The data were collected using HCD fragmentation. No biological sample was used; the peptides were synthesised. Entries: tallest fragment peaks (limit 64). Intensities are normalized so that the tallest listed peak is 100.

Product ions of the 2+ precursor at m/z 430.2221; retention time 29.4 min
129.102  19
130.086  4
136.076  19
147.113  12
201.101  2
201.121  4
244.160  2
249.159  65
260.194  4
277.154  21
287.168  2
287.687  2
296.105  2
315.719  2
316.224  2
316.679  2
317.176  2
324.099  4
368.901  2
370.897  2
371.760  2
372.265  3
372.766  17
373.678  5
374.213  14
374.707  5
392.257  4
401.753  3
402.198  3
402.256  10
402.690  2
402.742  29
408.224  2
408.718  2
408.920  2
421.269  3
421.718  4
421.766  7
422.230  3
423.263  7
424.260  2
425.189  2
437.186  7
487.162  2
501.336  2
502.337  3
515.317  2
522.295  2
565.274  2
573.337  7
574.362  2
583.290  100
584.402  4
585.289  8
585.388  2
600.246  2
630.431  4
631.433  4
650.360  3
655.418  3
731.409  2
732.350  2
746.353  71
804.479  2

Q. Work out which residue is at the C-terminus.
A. Lysine, K.

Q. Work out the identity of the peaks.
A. y_1 at 147.113, y_2 at 260.194, y_3 at 423.263, y_4 at 583.290, y_5 at 746.353, y_5^2 at 373.678, b_2 at 277.154, b_3 at 437.186, b_4 at 600.246, y_1-18 at 129.102, y_1-17 at 130.086, a_2 at 249.159, int YC(cam)-28 at 296.105, int YC(cam) at 324.099, int YC(cam)Y at 487.162, Y immonium at 136.076

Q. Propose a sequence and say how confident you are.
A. LYC(cam)YLK (fairly confident)

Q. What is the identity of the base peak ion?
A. m/z 583.290, ion y_4, the last 4 residues (CYLK), charge 1+.